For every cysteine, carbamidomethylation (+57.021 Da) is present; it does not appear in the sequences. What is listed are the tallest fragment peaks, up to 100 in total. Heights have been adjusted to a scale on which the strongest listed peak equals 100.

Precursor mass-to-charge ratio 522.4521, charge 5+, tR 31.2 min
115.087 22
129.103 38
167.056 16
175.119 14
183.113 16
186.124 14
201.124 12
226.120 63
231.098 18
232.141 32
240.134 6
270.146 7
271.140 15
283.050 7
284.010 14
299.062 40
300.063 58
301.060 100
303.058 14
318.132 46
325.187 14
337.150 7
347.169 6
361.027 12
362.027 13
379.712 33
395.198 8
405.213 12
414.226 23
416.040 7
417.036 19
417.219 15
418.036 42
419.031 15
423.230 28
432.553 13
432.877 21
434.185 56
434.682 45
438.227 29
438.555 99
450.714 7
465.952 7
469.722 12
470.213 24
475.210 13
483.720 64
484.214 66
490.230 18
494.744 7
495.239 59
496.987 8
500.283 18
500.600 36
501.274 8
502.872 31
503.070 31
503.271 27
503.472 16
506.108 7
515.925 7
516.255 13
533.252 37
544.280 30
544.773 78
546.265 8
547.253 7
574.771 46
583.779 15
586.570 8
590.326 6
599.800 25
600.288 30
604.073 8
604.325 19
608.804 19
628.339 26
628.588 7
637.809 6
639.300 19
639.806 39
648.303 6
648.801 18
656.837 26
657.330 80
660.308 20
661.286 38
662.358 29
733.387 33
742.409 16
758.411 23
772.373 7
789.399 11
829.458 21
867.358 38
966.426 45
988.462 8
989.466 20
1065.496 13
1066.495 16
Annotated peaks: y12(3+) = 438.56 | y12(2+) = 657.33 | y10(2+) = 544.77 | b9(2+) = 483.72 | y9(2+) = 495.24 | b8(2+) = 434.19 | b11-H2O(2+) = 574.77 | b9 = 966.43 | y6 = 661.29 | b8 = 867.36 | b10(2+) = 533.25 | y2 = 232.14 | y11-NH3(2+) = 600.29 | y11-H2O(2+) = 599.80 | y9 = 989.47 | b12-H2O(2+) = 639.30 | y11(2+) = 608.80 | b10 M+1 = 1066.50 | b11(2+) = 583.78 | y1 = 175.12 | PQV internal = 325.19 | b2 = 186.12 | b9-NH3(2+) = 475.21 | b10 = 1065.50 | y7 = 789.40 | y7(2+) = 395.20 | y5 = 547.25 | y14(2+) = 772.37 | y8-H2O(2+) = 450.71 | y3 = 347.17 | b12(2+) = 648.30
Peptide: KGHEENGDVVTEPQVAEKNEAN(deam)GR
Probability: 0.75
Other candidates: KGHEENGDVVTEPQVAEKN(deam)EANGR [0.25]
The peaks do not settle the modification site.
Protein: ATP-binding cassette sub-family F member 2 (ABCF2, Q9UG63) | Location: 25-48 | Taxon: Homo sapiens

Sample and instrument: Biological source: Homo sapiens. Digestion: trypsin. Precursors were fragmented using HCD.